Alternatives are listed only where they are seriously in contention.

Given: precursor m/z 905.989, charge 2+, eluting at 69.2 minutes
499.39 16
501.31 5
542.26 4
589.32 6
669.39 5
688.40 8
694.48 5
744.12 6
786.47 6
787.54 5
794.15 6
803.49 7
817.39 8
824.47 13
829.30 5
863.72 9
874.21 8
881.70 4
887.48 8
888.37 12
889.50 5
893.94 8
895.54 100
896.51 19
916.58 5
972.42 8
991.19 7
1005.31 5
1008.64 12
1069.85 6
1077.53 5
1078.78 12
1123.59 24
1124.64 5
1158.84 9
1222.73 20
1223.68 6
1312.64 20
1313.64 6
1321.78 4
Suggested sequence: NVEFVVDIPEGLPQVR [90%]
Chemical formula: C82H131N21O25
Intensity explained: 61%
Backbone bonds with an ion: 7 of 15
Precursor neutral mass: 1809.963 Da
Order taken from the database: N1-F4, P9-E10, G11-L12, P13-R16
Peak identities: y4 (499.39); b5 (589.32); y6 (669.39); b6 (688.40); b7-NH3 (786.47); b7 (803.49); y8 (895.54); y8 iso1 (896.51); b8 (916.58); y9 (1008.64); y10 (1123.59); y11 (1222.73); y11 iso1 (1223.68); b12 (1312.64); b12 iso1 (1313.64); y12 (1321.78)

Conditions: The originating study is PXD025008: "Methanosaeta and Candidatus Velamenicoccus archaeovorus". Sample conditions: run type: fraction series; organism: Methanosaeta and Candidatus Velamenicoccus archaeovorus (enrichment culture); material: cells; medium: methanogenic medium with limonene as carbon source; fraction: gel slice 02. Peptides were produced with trypsin as the protease. The instrument was LTQ Orbitrap Velos, and the fragmentation method was CID. Expect fragment mass errors of up to 0.5 m/z.